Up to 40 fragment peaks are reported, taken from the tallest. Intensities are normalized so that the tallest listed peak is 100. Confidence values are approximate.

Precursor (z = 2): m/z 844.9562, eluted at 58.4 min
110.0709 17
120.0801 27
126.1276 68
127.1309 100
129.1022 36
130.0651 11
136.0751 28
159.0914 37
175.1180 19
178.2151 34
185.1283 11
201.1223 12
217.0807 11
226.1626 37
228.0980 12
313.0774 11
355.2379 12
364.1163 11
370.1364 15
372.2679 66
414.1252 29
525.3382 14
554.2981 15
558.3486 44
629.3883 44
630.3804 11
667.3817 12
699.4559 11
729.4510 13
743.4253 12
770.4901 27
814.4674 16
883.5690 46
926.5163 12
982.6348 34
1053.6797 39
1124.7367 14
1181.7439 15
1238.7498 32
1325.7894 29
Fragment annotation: 175.12 [y1] | 217.08 [b2] | 364.12 [b3] | 699.46 [y7] | 770.49 [y8] | 883.57 [y9] | 982.63 [y10] | 1053.68 [y11] | 1124.74 [y12] | 1181.74 [y13] | 1238.75 [y14] | 1325.79 [y15]
Best match: TDM(ox)SGGAAVIAAVVALAR
Est. probability: 99%
PTMs: oxidation on M3
Formula: C71H125N21O24S
Monoisotopic mass: 1687.8927 Da
Precursor mass error: +3.0 ppm
Intensity explained: 28%
Bond coverage: 11 of 17
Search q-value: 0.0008
Neutral mass: 1687.898 Da

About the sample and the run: The sample material stems from Actinosynnema pretiosum. Conditions of this sample: strain: ATCC 31280; material: mycelium cell lysate; genotype: wild type; extract: photoaffinity probe pull-down, streptavidin enrichment; tmt mix: dead-YNE control probe (126) and QG-YNE AP-3 probe (127). Digestion of the proteins employed trypsin. Spectra from Orbitrap Fusion Lumos, fragmentation method HCD.